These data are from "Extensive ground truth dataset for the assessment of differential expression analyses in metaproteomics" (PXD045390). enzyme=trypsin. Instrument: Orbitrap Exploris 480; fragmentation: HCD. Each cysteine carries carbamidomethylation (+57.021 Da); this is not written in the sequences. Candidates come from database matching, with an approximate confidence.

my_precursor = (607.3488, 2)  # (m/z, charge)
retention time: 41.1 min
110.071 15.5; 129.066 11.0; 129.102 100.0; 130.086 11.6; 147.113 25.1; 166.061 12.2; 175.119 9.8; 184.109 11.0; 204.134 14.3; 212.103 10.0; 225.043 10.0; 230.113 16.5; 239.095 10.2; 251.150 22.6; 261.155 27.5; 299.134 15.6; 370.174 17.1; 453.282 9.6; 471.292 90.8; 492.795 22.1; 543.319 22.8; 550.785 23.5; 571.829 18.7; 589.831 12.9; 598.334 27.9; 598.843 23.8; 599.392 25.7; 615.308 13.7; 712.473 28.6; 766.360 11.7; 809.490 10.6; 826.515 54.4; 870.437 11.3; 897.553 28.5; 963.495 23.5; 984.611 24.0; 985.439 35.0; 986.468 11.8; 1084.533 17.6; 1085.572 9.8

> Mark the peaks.
b2 at 129.066, y1-H2O at 129.102, y1-NH3 at 130.086, y1 at 147.113, y2 at 204.134, b3-H2O at 212.103, b3 at 230.113, y3 at 261.155, b4-H2O at 299.134, b5-H2O at 370.174, int NLKP at 453.282, y5 at 471.292, y10++ at 492.795, y11++ at 543.319, y12++ at 571.829, y6 at 599.392, b7 at 615.308, y7 at 712.473, y8-NH3 at 809.490, y8 at 826.515, y9 at 897.553

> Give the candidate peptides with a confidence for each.
AGTSANLKPLGGK [secure]

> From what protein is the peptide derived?
Glutathione hydrolase proenzyme (ggt1, Q1MBZ2, Rhizobium johnstonii), residues 358 to 370; number of other genes with the same peptide: 5.

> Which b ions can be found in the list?
b2, b3 and b7.

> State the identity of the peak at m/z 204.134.
Ion: y2. m/z: 204.134. Corresponds to the last 2 residues (GK), charge 1+.